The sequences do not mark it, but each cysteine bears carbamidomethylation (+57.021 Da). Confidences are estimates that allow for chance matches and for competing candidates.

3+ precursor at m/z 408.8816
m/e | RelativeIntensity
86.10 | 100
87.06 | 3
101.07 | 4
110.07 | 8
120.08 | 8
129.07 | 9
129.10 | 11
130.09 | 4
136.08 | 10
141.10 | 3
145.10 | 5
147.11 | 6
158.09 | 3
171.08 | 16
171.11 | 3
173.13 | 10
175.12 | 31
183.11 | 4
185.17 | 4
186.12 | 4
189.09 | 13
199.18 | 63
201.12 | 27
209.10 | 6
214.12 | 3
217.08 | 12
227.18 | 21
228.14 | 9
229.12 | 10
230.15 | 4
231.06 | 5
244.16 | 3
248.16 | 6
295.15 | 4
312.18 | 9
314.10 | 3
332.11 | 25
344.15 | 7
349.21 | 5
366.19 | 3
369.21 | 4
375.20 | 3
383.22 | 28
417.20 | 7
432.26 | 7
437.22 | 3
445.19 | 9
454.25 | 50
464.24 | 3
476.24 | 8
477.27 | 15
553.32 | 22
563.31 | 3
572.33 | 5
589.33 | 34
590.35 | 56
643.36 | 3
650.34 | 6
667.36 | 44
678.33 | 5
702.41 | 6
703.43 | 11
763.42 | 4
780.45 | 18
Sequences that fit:
1. TDDIINVAAHR | 0.99
Modified residues: none
Molecular formula: C51H85N17O18
Theoretical neutral mass: 1223.6258 Da
Error: -2.3 ppm
Cleavages seen: 9 of 10
Source protein: Uncharacterized protein (SMACR_06580, A0A8S8ZPQ5)
Residues: 536-546
Organism: Sordaria macrospora
Precursor neutral mass: 1223.623 Da
Order not fixed by the main ion series: T1-D2
Fragment ions: 175.12 = y(1); 312.18 = y(2); 383.22 = y(3); 454.25 = y(4); 553.32 = y(5); 667.36 = y(6); 780.45 = y(7); 217.08 = b(2); 332.11 = b(3); 445.19 = b(4); 158.09 = y(1)-NH3; 295.15 = y(2)-NH3; 366.19 = y(3)-NH3; 437.22 = y(4)-NH3; 650.34 = y(6)-NH3; 763.42 = y(7)-NH3; 314.10 = b(3)-H2O; 189.09 = a(2); 417.20 = a(4); 171.11 = int VA; 186.12 = int NV-CO; 199.18 = int II-CO; 201.12 = int DI-CO; 209.10 = int AH; 214.12 = int NV; 227.18 = int II; 228.14 = int IN; 229.12 = int DI; 231.06 = int DD; 344.15 = int DDI; 86.10 = L/I immonium; 87.06 = N immonium; 110.07 = H immonium

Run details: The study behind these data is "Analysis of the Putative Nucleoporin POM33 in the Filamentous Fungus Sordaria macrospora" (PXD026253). The sample material stems from Sordaria macrospora. The sample: material: mycelium; medium: biomalt maize medium (BMM), liquid; time: 3 days growth; extract: anti-TagRFP-T pulldown, in-gel tryptic digest. The peptides come from proteins digested with trypsin. Recorded on Q Exactive HF. Charge deconvolution was applied to those fragments whose charge was readable.